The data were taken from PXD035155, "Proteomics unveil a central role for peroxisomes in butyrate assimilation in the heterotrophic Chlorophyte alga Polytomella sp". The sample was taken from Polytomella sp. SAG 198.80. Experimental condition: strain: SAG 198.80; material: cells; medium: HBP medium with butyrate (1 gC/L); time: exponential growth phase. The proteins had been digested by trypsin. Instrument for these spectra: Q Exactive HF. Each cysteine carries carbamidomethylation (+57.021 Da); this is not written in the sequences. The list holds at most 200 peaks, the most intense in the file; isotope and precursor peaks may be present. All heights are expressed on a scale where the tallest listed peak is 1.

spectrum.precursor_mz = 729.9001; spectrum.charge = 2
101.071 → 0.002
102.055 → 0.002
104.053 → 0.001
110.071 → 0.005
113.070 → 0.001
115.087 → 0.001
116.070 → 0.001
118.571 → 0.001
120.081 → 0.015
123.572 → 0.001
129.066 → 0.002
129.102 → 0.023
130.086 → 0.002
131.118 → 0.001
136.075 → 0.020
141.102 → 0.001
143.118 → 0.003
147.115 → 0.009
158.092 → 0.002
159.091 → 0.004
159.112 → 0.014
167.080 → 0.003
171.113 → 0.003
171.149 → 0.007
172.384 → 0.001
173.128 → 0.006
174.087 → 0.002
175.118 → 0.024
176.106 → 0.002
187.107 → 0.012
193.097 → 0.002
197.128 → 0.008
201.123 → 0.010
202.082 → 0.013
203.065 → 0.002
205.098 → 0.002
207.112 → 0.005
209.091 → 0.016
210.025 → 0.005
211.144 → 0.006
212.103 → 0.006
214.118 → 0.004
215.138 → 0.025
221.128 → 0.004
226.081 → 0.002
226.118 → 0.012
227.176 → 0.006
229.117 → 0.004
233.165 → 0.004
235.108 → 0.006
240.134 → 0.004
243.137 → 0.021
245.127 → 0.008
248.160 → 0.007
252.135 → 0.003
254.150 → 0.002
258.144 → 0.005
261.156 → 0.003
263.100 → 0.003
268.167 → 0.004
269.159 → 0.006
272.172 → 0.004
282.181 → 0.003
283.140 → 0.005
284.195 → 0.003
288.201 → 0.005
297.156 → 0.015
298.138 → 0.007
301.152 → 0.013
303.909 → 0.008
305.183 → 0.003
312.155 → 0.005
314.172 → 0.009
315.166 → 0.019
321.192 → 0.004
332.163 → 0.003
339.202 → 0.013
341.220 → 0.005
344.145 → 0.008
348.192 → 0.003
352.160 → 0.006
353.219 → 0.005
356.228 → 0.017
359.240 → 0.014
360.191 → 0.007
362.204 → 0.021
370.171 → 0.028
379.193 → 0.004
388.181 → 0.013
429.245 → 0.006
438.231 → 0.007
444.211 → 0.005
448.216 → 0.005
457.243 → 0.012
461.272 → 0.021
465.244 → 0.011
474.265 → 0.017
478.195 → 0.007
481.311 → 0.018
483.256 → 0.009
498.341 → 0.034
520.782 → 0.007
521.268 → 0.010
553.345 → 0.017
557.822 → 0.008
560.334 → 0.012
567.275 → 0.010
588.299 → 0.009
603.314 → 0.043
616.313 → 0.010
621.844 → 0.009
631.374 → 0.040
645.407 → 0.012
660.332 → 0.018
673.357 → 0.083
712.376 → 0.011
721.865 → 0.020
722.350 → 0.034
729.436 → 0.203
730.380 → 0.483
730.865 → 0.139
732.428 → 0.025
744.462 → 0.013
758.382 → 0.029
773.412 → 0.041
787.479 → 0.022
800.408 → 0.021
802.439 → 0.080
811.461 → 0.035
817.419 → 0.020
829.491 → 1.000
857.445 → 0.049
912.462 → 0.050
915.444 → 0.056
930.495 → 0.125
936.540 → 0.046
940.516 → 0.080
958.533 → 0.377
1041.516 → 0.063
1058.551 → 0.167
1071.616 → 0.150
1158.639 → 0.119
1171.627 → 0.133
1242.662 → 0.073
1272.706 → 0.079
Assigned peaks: y1 (175.118), y2 (288.201), y4 (498.341), y5 (645.407), y6 (732.428), y7 (829.491), y8 (958.533), y9 (1071.616), y10 (1158.639), y11 (1272.706), b2 (187.107), b3 (301.152), b4 (388.181), y1-NH3 (158.092), y4-NH3 (481.311), y8-H2O (940.516), b3-H2O (283.140), b4-H2O (370.171), b5-H2O (483.256), a2 (159.112), internal SL-CO (173.128), internal NS-CO (174.087), internal SL (201.123), internal NS (202.082), internal SF-CO (207.112), internal PI (211.144), internal VN (214.118), internal IL (227.176), internal SF (235.108), internal FP (245.127), internal NSL-H2O (297.156), internal NSL (315.166), internal NSLE (444.211), Imm-E (102.055), Imm-F (120.081)
Peptide call: SVNSLEPSFPILR
Confidence in the match: near certain, 99%
Formula: C66H107N17O20 | Calculated mass: 1457.7878 Da | Precursor mass error: -1.5 ppm | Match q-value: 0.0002 | Order not fixed by the main ion series: S1-V2, P10-I11